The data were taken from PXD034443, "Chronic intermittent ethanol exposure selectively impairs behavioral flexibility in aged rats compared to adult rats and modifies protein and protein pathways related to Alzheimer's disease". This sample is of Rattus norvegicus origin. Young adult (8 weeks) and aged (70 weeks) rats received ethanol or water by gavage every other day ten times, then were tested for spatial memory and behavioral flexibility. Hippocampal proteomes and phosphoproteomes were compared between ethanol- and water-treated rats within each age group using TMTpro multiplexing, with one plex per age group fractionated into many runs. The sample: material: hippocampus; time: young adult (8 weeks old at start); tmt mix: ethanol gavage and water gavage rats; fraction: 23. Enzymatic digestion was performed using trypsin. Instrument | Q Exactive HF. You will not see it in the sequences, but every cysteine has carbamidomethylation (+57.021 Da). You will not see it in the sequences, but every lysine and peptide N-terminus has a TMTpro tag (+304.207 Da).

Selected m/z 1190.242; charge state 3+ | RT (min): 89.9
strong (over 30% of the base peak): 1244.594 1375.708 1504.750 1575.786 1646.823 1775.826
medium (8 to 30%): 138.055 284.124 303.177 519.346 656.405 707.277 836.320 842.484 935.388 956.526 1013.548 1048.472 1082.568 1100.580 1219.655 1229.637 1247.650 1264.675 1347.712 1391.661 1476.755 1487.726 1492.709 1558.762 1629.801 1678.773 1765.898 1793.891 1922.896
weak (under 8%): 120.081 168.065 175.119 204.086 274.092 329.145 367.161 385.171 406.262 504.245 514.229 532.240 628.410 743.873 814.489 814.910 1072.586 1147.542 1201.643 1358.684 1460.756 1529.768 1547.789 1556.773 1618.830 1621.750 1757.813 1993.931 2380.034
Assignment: TIHWNGSFQEAAFPGETFPVLVECEDGAR, probability 0.99
Molecular formula: C154[13C]7H235N39[15N]2O49S
Share of listed intensity explained: 93%
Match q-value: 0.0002
Protein: Polyamine oxidase (Paox, A0A8I6AEP5)
Taxon: Rattus norvegicus
Neutral mass: 3567.704 Da
Order not shown by the fragments: C24-D26, G27-A28
Explained peaks: 1575.786: b11, 1504.750: b10, 1244.594: y11, 1775.826: y16, 1646.823: b12, 1375.708: b9, 656.405: b3, 303.177: y3, 1100.580: b7, 1229.637: b8-H2O, 956.526: b5, 1247.650: b8, 1082.568: b7-H2O, 1492.709: y13, 1558.762: b11-NH3, 1793.891: b13, 1048.472: y9, 1391.661: y12, 935.388: y8, 842.484: b4, 1013.548: b6, 1476.755: a10, 836.320: y7, 1487.726: b10-NH3, 1922.896: y17, 1765.898: a13, 1347.712: a9, 1678.773: y15, 1219.655: a8, 284.124: PGE internal, 519.346: b2, 1629.801: b12-NH3, 707.277: y6, 1757.813: y16-H2O, 1147.542: y10, 1358.684: b9-NH3, 1072.586: a7, 385.171: PGET internal, 532.240: PGETF internal, 120.081: immonium F, 1547.789: a11, 1993.931: y18, 175.119: y1, 628.410: a3, 1618.830: a12, 814.489: a4, 406.262: b1, 1621.750: y14, 743.873: b10-H2O^2, 814.910: b12-H2O^2, 329.145: QEA internal